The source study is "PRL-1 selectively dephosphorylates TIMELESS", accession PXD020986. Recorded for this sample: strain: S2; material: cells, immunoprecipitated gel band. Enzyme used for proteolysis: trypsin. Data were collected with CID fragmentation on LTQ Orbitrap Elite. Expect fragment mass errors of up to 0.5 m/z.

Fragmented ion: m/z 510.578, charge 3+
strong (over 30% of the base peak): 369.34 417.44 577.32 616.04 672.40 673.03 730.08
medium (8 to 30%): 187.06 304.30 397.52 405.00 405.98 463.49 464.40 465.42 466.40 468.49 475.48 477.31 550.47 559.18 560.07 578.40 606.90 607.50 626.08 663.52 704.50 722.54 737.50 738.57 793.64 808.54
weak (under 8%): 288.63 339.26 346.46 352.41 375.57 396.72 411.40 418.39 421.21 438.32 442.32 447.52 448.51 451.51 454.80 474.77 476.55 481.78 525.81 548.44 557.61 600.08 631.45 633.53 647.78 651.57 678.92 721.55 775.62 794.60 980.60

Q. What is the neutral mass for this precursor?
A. It comes to 1528.712 Da, via (m/z − 1.00728) × 3.

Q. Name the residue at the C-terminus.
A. R, arginine.

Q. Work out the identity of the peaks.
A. 304.30 y2, 369.34 y5++, 397.52 b8++, 405.00 y6++, 417.44 y3, 418.39 y3 isotope, 468.49 b9-H2O++, 477.31 b9++, 548.44 b10-H2O++, 550.47 b5, 557.61 b10++, 577.32 y4, 578.40 y4 isotope, 606.90 y10-H2O++, 616.04 y10++, 633.53 b6-H2O, 651.57 b6, 663.52 y11-H2O++, 672.40 y11++, 704.50 b7-H2O, 722.54 b7, 730.08 y12++, 737.50 y5, 738.57 y5 isotope, 775.62 b8-H2O, 793.64 b8, 794.60 b8 isotope, 808.54 y6, 980.60 y8

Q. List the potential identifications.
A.
- ADLLHTAAC[Carbamidomethyl]C[Carbamidomethyl]LER | confident, 99%

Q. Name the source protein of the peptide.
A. U5 small nuclear ribonucleoprotein 200 kDa helicase (Brr2, Q9VUV9), residues 954 to 966.

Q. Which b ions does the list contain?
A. b5, b6, b7, b8, b9 and b10.